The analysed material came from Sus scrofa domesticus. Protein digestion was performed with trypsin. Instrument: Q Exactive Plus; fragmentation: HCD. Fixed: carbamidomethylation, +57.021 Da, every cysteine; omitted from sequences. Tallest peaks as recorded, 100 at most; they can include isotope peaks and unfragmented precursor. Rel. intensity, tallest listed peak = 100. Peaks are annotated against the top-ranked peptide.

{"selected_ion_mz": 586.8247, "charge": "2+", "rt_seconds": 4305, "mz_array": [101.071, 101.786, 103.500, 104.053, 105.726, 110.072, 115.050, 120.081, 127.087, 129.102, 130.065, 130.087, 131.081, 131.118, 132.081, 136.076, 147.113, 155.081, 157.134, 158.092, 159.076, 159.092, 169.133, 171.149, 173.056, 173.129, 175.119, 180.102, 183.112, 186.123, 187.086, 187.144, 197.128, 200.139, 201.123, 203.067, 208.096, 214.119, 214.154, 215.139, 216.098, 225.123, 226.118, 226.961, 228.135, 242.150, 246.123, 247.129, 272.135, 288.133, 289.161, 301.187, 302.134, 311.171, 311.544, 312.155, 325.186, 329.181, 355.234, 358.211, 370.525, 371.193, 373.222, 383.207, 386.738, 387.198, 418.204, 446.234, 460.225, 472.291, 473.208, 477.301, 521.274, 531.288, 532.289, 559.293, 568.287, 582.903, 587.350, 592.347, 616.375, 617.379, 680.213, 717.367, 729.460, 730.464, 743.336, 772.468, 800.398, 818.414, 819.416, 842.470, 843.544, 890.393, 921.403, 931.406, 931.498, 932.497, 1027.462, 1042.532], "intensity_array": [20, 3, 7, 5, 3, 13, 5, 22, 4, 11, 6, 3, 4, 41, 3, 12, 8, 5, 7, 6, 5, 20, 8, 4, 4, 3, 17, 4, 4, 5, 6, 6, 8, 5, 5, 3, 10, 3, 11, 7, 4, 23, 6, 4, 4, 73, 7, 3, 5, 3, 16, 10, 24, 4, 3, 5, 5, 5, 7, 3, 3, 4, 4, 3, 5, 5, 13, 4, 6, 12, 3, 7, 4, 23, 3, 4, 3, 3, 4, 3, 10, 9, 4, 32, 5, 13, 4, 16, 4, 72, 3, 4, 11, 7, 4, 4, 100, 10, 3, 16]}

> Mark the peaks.
Imm-Q 101.071
y1-NH3 158.092
Imm-W 159.092
y1 175.119
internal LT-CO 187.144
internal LT-H2O 197.128
a2 214.154
internal LT 215.139
b2-NH3 225.123
b2 242.150
y2-NH3 272.135
internal TW 288.133
y2 289.161
b3 355.234
y3 418.204
y8-H2O^2+ 521.274
y4 531.288
y4 isotope 532.289
y5 717.367
y6-H2O 800.398
y6 818.414
y6 isotope 819.416
y7 931.498
y7 isotope 932.497
y8-NH3 1042.532

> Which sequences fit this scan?
#1 LQLTWLENR [99%]

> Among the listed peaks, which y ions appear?
y1, y2, y3, y4, y5, y6 and y7.

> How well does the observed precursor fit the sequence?
Theory gives m/z 586.8248; the error is then -0.1 ppm.